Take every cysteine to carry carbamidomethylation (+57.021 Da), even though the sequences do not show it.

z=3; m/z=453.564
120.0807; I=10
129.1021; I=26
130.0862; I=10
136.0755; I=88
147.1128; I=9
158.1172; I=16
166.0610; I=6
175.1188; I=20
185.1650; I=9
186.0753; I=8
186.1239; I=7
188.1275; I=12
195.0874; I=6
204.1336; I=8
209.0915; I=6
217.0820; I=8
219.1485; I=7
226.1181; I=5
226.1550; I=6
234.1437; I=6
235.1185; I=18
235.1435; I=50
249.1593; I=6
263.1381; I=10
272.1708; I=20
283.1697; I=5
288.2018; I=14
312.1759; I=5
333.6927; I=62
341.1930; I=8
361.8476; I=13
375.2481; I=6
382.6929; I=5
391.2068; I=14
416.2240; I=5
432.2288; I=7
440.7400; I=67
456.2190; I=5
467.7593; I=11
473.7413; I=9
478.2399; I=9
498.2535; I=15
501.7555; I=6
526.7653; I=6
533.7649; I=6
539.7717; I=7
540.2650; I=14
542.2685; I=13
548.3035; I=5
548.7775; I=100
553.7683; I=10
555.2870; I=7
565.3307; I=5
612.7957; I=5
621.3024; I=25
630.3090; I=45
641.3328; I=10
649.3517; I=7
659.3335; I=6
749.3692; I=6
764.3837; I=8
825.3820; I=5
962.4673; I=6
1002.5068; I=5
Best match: VYTDVN[+0.9840]THRPR - near certain, 99%
PTMs: deamidation on N6
Elemental formula: C58H91N19O19
Theoretical neutral mass: 1357.6739 Da
Matched intensity: 62%
Bonds covered: 9 of 10
Precursor neutral mass: 1357.670 Da
Ions assigned: 136.0755 is Imm-Y, 175.1188 is y1, 217.0820 is internal TD, 235.1435 is a2, 263.1381 is b2, 272.1708 is y2, 283.1697 is y4²⁺, 333.6927 is y5²⁺, 382.6929 is y6-NH3²⁺, 391.2068 is y6²⁺, 432.2288 is y7-NH3²⁺, 440.7400 is y7²⁺, 498.2535 is y8²⁺, 539.7717 is y9-H2O²⁺, 540.2650 is y9-NH3²⁺, 548.3035 is y4-NH3, 548.7775 is y9²⁺, 565.3307 is y4, 621.3024 is y10-H2O²⁺, 630.3090 is y10²⁺, 649.3517 is y5-NH3, 764.3837 is y6-NH3

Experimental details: The sample originates from Homo sapiens. Conditions of this sample: run type: fraction series; strain: HEK293; material: cells; dose: 250 µg peptide; fraction: 06. Proteolysis: trypsin. Tandem mass spectra were obtained by HCD.